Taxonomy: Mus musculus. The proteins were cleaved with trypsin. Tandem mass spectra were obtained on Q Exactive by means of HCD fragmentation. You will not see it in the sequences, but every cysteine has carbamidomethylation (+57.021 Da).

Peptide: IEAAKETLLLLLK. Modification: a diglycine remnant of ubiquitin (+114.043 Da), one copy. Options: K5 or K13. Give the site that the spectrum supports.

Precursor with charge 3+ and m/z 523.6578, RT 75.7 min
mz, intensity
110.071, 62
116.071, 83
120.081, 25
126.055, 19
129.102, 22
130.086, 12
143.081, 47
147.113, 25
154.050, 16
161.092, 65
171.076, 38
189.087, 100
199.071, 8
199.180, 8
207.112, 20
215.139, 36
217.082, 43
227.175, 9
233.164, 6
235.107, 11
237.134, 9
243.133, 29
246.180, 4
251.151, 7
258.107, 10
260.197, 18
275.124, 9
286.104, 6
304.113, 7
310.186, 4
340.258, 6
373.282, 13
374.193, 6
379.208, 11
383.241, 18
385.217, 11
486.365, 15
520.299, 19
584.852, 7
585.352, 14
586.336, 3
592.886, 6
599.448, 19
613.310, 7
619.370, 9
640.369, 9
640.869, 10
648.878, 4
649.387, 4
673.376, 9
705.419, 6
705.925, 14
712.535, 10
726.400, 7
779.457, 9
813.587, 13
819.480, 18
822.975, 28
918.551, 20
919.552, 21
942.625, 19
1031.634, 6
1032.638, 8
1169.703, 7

The evidence from y1 at 147.113, y5 at 599.448 and y8 at 942.625 fits K5 and not K13. The site is K5, that is, IEAAK[+114.0429]ETLLLLLK.

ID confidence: very strong, 99%
Fragment assignments: y1-H2O = 129.102, y1-NH3 = 130.086, y1 = 147.113, a2 = 215.139, b2 = 243.133, y2 = 260.197, y3 = 373.282, y4 = 486.365, y9^2 = 592.886, y5 = 599.448, y6 = 712.535, y7 = 813.587, y8 = 942.625